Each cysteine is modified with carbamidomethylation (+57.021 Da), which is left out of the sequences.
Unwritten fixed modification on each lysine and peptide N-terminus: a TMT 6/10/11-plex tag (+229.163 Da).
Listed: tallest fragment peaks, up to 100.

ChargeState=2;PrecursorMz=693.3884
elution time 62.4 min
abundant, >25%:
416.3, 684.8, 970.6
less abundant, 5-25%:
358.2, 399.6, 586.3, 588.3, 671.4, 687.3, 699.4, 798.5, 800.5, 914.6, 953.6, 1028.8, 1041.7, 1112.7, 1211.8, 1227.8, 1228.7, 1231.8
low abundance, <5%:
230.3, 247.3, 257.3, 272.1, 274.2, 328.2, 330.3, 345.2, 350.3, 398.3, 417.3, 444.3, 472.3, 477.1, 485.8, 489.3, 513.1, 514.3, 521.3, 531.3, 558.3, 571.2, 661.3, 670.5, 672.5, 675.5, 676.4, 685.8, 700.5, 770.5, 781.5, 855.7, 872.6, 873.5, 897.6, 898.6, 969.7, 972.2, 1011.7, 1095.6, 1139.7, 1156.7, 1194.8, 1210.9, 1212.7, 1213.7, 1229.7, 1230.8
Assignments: y4 (416.3); y6 +GD (588.3); y7 +V (687.3); y8 +L (800.5); y9 +N (914.6); y10 +N (1028.8); b1 +Q (358.2); b2 +N (472.3); b3 +N (586.3); b4 +L (699.4); b5 +V (798.5); b6 +G (855.7); b7 +D (970.6); b8 +A (1041.7); b9 +A (1112.7); b10 +V (1211.8); y9-NH3 (897.6); y10-NH3 (1011.7); b7-NH3 (953.6); a1 (330.3); a4 (671.4); precursor-H2O++ (684.8); y4 M+1 (417.3); b4 M+1 (700.5); y9-NH3 M+1 (898.6); b10 M+1 (1212.7)
Best hit: QNNLVGDAAVR, high
Modified residues: only the fixed ones; Molecular formula: C55[13C]4H101N18[15N]O19; Monoisotopic mass: 1384.7626 Da; Share of listed intensity explained: 75%; Cleavages seen: 10 of 10; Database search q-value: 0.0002; Protein's organism: Paratrimastix pyriformis

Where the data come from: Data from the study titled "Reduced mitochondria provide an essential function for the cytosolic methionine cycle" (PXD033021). Material from Paratrimastix pyriformis was analysed. The sample: material: cells; tmt channels: differential centrifugation subcellular fractions (LOPIT). Protein digestion was performed with trypsin. The peptide ions were fragmented by CID; the mass spectrometer was Orbitrap Fusion. Fragment m/z values are accurate only to about 0.5.